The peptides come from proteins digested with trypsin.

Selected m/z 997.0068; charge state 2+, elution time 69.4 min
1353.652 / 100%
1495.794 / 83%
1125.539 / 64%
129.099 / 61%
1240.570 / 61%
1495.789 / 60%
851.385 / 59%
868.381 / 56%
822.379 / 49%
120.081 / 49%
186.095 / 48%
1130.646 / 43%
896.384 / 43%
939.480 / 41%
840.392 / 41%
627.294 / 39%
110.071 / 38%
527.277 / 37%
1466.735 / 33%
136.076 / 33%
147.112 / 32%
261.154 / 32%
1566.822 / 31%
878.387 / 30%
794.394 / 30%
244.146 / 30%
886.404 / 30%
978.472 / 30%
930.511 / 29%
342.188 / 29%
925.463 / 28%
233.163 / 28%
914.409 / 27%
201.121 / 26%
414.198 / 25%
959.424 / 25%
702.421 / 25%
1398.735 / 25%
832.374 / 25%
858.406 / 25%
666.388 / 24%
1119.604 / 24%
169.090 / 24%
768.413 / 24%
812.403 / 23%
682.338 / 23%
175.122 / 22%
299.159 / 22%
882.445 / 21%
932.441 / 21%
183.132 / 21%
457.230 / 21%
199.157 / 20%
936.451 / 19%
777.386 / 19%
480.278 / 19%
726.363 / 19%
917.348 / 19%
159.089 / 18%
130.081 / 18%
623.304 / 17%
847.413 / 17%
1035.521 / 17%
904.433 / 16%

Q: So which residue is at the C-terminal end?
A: Lysine [K].

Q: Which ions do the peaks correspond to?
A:
y1+	147.112
y4+	480.278
y6+	682.338
y8+	882.445
y9+	939.480
y11+	1125.539
y12+	1240.570
y13+	1353.652
y14+	1466.735
b4+	414.198
b5+	527.277
imm F	120.081

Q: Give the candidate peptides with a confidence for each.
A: GQLDLILDGEGSLSDFSVK
Estimated confidence: very strong

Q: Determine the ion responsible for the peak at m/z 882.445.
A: The ion y8+ accounts for m/z 882.445: the last 8 residues (SLSDFSVK), charge 1+.

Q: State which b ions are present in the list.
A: b4 and b5.

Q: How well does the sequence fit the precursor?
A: We calculate m/z 997.0099, so the error is -3.1 ppm.

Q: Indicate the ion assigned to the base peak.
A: The peak at m/z 1353.652 comes from y13+, that is, the last 13 residues (LDGEGSLSDFSVK), charge 1+.